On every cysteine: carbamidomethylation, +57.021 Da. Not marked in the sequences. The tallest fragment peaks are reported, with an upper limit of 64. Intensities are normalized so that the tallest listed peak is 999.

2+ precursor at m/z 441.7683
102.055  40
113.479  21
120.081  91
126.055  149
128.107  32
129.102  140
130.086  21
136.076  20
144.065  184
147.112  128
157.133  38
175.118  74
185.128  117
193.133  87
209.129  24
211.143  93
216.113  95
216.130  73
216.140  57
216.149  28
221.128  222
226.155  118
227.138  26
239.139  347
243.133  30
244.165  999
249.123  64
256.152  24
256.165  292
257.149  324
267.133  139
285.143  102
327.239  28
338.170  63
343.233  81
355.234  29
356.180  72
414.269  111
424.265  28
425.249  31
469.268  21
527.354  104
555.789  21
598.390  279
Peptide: (ac)-ELALAVPK
Assignment confidence: 0.80
Other contenders: anything else, 0.20
Fragment matches: 147.112 y(1), 244.165 y(2), 343.233 y(3), 414.269 y(4), 527.354 y(5), 598.390 y(6), 285.143 b(2), 356.180 b(3), 469.268 b(4), 129.102 y(1)-H2O, 130.086 y(1)-NH3, 226.155 y(2)-H2O, 227.138 y(2)-NH3, 267.133 b(2)-H2O, 338.170 b(3)-H2O, 144.065 a(1), 257.149 a(2), 157.133 int. LA-CO, 185.128 int. LA, 256.165 int. ALA, 355.234 int. ALAV, 102.055 E immonium

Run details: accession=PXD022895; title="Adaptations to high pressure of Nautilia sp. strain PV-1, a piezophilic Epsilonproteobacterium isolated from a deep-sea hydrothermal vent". The biological material was derived from Nautilia sp. PV-1. Recorded for this sample: strain: PV-1; material: cells; genome: NZ_CP026530. Enzyme used for proteolysis: trypsin. Data acquired on Q Exactive HF.